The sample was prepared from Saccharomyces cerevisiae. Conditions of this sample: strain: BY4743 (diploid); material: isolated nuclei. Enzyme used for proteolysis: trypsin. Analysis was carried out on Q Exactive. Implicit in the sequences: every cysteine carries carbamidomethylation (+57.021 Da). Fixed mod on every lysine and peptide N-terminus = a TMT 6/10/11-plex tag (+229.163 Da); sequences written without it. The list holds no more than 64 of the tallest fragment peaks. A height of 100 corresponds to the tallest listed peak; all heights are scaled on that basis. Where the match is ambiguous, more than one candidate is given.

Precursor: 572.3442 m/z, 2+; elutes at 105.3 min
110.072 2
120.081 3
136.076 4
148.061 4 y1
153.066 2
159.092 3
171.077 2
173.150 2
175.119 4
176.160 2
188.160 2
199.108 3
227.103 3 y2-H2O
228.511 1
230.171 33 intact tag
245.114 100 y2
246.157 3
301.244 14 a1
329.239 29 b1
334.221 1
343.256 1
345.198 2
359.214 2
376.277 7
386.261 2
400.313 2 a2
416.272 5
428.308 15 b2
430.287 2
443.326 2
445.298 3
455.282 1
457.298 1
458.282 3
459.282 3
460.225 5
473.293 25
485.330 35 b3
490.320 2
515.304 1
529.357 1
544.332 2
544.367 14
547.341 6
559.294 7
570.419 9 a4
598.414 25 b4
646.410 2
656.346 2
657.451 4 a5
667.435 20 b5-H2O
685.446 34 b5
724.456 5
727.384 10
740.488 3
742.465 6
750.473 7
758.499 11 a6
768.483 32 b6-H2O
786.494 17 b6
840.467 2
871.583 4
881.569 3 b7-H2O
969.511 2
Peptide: VVGLSTLPE
Confidence: confident, 99%
Other contenders: none close
Precursor mass error: -1.0 ppm
Explained intensity: 69%
Bonds covered: 8 of 8
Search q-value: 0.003
Protein: Alcohol dehydrogenase 1 (ADH1, P00330)
Protein's organism: Saccharomyces cerevisiae
Cleavage: one end was not made by the enzyme
Residues whose order the peaks leave open: none